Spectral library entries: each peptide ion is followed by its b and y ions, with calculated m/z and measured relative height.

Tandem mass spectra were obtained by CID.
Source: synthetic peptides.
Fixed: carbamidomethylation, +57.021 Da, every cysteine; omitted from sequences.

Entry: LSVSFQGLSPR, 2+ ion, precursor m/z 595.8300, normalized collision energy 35
[175.1190]=20 = y1
[201.1234]=30 = b2
[272.1717]=290 = y2
[300.1918]=10 = b3
[329.1876]=10 = y6^2
[359.2037]=999 = y3
[387.2238]=50 = b4
[402.7218]=30 = y7^2
[446.2378]=10 = y8^2
[472.2878]=70 = y4
[495.7720]=420 = y9^2
[529.3093]=420 = y5
[534.2922]=50 = b5
[539.2880]=60 = y10^2
[657.3679]=320 = y6
[662.3508]=90 = b6
[719.3723]=40 = b7
[804.4363]=290 = y7
[832.4564]=200 = b8
[891.4683]=509 = y8
[919.4883]=90 = b9
[990.5367]=110 = y9
[1077.5687]=20 = y10

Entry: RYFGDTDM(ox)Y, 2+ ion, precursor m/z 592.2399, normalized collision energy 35
[182.0812]=166 = y1
[262.6344]=100 = b4^2
[320.1717]=100 = b2
[329.1166]=266 = y2
[428.1852]=67 = b7^2
[444.1435]=133 = y3
[467.2401]=200 = b3
[501.7029]=999 = b8^2
[524.2616]=133 = b4
[545.1912]=233 = y4
[639.2885]=333 = b5
[660.2181]=33 = y5
[717.2396]=133 = y6
[740.3362]=266 = b6
[855.3632]=466 = b7
[864.3080]=133 = y7
[1002.3986]=733 = b8

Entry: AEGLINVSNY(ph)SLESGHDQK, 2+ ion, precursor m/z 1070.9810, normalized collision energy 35
[371.1925]=40 = b4
[390.1983]=50 = y3
[484.2766]=70 = b5
[527.2573]=30 = y4
[584.2787]=150 = y5
[598.3195]=60 = b6
[671.3107]=390 = y6
[679.2747]=50 = y11^2
[697.3879]=180 = b7
[722.7906]=20 = y12^2
[772.3249]=40 = y13^2
[784.4199]=160 = b8
[800.3533]=210 = y7
[829.3463]=190 = y14^2
[876.3854]=40 = b16^2
[885.8884]=230 = y15^2
[898.4629]=60 = b9
[913.4374]=180 = y8
[933.8989]=50 = b17^2
[942.4304]=130 = y16^2
[970.9411]=410 = y17^2
[997.9282]=140 = b18^2
[1000.4694]=290 = y9
[1035.4624]=90 = y18^2
[1141.4926]=80 = b10
[1228.5245]=60 = b11
[1243.4990]=210 = y10
[1341.6086]=50 = b12
[1357.5420]=300 = y11
[1444.5740]=999 = y12
[1470.6512]=150 = b13
[1543.6425]=220 = y13
[1557.6832]=60 = b14
[1614.7047]=10 = b15
[1657.6854]=350 = y14
[1751.7637]=50 = b16
[1770.7694]=40 = y15
[1866.7905]=360 = b17